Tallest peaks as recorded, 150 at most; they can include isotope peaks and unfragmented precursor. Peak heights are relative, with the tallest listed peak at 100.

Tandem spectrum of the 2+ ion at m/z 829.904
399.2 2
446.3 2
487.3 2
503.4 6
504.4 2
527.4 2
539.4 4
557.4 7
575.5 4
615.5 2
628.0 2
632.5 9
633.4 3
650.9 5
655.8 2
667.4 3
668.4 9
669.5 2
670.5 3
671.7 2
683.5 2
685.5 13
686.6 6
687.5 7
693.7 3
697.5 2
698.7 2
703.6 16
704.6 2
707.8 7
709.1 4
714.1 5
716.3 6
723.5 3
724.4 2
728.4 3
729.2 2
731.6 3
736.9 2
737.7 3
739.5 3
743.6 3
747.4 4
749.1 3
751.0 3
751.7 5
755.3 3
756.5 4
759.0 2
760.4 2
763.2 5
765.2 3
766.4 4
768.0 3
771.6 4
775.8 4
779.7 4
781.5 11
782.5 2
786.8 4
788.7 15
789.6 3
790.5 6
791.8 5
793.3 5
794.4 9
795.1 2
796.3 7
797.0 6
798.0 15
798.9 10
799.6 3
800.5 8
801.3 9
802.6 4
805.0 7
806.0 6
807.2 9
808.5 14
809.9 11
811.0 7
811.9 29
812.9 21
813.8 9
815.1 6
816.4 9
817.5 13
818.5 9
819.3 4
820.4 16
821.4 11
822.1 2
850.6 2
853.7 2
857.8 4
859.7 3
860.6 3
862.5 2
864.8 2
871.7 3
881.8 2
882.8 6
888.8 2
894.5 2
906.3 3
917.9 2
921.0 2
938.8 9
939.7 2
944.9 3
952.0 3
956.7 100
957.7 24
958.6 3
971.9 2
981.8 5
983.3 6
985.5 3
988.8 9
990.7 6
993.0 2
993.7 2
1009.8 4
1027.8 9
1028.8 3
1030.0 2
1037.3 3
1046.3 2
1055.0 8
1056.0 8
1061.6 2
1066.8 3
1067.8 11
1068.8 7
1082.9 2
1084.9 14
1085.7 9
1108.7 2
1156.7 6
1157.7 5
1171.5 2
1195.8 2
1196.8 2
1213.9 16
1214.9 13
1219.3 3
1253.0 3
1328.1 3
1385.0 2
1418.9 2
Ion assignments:
m/z 632.5: y(6)
m/z 731.6: y(7)
m/z 788.7: y(8)
m/z 859.7: y(9)
m/z 956.7: y(10)
m/z 1084.9: y(11)
m/z 575.5: b(6)
m/z 703.6: b(7)
m/z 871.7: b(9)
m/z 1027.8: b(11)
m/z 771.6: y(8)-NH3
m/z 938.8: y(10)-H2O
m/z 1066.8: y(11)-H2O
m/z 1067.8: y(11)-NH3
m/z 685.5: b(7)-H2O
m/z 853.7: b(9)-H2O
m/z 1009.8: b(11)-H2O
m/z 1253.0: b(14)-H2O
m/z 1213.9: y(12) or b(13)
m/z 633.4: y(6) iso1
m/z 704.6: b(7) iso1
m/z 789.6: y(8) iso1
m/z 957.7: y(10) iso1
m/z 1028.8: b(11) iso1
m/z 1068.8: y(11)-NH3 iso1
m/z 1085.7: y(11) iso1
Assignment: TGSSLEQPAGVEGGNQK, high, 99%
Modified residues: none
Elemental formula: C67H111N21O28
Explained intensity: 32%
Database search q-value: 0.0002
Residues whose order the peaks leave open: T1-E6, E12-K17

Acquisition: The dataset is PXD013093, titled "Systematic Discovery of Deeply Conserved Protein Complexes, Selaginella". The sample originates from Selaginella moellendorffii. Conditions of this sample: run type: fraction series; material: green tissue; extract: native protein extract, size exclusion chromatography; fraction: SEC fraction 05. Digestion protease: trypsin. Instrument of acquisition: Orbitrap Fusion Lumos. Fragment masses are of low resolution, good to about 0.5 m/z.